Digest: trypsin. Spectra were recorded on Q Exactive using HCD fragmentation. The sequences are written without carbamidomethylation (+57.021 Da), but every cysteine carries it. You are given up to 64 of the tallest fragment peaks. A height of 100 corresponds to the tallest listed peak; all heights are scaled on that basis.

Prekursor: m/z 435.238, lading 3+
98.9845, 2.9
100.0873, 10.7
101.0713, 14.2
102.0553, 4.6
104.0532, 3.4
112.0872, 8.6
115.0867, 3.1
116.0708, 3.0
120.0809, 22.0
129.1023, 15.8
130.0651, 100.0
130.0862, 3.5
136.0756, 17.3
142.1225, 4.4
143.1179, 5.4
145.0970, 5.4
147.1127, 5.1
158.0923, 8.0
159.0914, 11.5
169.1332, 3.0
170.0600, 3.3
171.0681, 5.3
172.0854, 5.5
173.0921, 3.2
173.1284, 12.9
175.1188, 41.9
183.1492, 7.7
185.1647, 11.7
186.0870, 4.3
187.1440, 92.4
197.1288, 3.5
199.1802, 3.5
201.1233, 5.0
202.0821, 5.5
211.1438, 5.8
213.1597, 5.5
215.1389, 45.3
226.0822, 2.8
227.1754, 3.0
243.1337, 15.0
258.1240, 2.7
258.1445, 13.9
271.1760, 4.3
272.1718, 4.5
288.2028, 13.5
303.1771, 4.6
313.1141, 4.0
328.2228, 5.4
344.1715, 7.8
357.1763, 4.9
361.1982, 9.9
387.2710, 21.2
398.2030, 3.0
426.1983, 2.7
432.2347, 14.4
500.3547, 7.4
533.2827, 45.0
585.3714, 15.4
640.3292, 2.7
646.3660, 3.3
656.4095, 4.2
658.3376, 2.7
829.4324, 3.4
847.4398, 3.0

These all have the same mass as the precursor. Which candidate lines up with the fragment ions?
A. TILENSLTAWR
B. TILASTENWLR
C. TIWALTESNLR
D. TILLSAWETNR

TILENSLTAWR, candidate A.

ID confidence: 0.99
Labelled peaks:
175.1188,y1
361.1982,y2
432.2347,y3
533.2827,y4
646.3660,y5
847.4398,y7
215.1389,b2
328.2228,b3
658.3376,b6
158.0923,y1-NH3
344.1715,y2-NH3
829.4324,y7-H2O
197.1288,b2-H2O
640.3292,b6-H2O
187.1440,a2
145.0970,TA-CO internal
173.0921,TA internal
173.1284,SL-CO internal
199.1802,IL-CO internal
201.1233,SL internal
202.0821,NS internal
227.1754,IL internal
243.1337,LE internal
258.1240,AW internal
357.1763,LEN internal
102.0553,imm(E)
112.0872,imm(R-NH3)
159.0914,imm(W)